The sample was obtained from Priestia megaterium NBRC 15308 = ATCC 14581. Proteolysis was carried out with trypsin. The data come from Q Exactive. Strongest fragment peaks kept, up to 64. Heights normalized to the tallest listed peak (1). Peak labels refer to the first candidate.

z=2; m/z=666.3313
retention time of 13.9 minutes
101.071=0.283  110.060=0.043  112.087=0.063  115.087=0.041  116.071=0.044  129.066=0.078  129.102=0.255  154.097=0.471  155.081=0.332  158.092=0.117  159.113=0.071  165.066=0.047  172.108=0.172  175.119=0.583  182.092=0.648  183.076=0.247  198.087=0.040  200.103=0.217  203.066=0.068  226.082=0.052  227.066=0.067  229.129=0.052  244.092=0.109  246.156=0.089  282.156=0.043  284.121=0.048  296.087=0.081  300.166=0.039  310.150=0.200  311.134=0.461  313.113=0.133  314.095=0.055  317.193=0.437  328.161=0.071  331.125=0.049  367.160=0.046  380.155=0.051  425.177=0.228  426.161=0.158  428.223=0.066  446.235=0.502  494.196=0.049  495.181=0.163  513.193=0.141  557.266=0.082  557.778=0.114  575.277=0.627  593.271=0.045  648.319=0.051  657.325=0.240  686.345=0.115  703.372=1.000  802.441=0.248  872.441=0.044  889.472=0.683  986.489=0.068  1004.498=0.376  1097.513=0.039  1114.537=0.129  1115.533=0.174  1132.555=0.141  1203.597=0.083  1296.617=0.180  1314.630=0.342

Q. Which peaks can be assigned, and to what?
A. 175.12 is y1 +R, 246.16 is y2 +A, 317.19 is y3 +A, 446.24 is y4 +E, 575.28 is y5 +E, 703.37 is y6 +K, 802.44 is y7 +V, 889.47 is y8 +S, 1004.50 is y9 +D, 1132.56 is y10 +Q, 1203.60 is y11 +A, 200.10 is b2 +QA, 328.16 is b3 +Q, 158.09 is y1-NH3, 229.13 is y2-NH3, 428.22 is y4-H2O, 557.27 is y5-H2O, 686.35 is y6-NH3, 872.44 is y8-NH3, 986.49 is y9-H2O, 1114.54 is y10-H2O, 1115.53 is y10-NH3, 557.78 is y10-H2O^2+, 182.09 is b2-H2O, 183.08 is b2-NH3, 310.15 is b3-H2O, 311.13 is b3-NH3, 425.18 is b4-H2O, 426.16 is b4-NH3, 513.19 is b5-NH3, 101.07 is a1, 172.11 is a2, 300.17 is a3, 657.33 is precursor-H2O^2+, 203.07 is int DS, 244.09 is int QD, 313.11 is int QDS-H2O, 331.13 is int QDS, 112.09 is immonium R-NH3

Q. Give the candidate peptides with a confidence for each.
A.
* QAQDSVKEEAAR - confident